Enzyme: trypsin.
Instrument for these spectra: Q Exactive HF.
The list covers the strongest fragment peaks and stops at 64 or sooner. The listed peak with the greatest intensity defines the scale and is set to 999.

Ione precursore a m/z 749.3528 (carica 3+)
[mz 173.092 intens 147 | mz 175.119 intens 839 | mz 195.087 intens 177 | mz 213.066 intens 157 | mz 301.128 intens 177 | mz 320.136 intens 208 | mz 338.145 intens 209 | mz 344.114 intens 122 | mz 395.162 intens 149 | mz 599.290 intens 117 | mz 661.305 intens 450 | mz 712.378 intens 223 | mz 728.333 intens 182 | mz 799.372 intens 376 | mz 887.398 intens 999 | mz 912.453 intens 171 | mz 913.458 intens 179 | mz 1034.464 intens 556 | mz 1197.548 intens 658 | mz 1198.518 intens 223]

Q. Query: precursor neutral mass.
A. Using (m/z − 1.00728) × 3, the mass is 2245.037 Da.

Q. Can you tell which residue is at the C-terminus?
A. It is arginine (R).

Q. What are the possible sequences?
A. AEHGLGYAIHYFPEHAYDR - confident

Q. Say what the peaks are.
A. 173.092 (a2); 175.119 (y1); 195.087 (HG internal); 301.128 (HY internal); 320.136 (b3-H2O); 338.145 (b3); 395.162 (b4); 661.305 (y5); 728.333 (b7); 799.372 (b8); 887.398 (y7); 912.453 (b9); 913.458 (b9 13C); 1034.464 (y8)

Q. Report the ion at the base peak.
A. You are looking at y7 at m/z 887.398, which corresponds to the last 7 residues (PEHAYDR), charge 1+.

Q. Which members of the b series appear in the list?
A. b3, b4, b7, b8 and b9.

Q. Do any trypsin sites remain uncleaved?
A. No missed sites.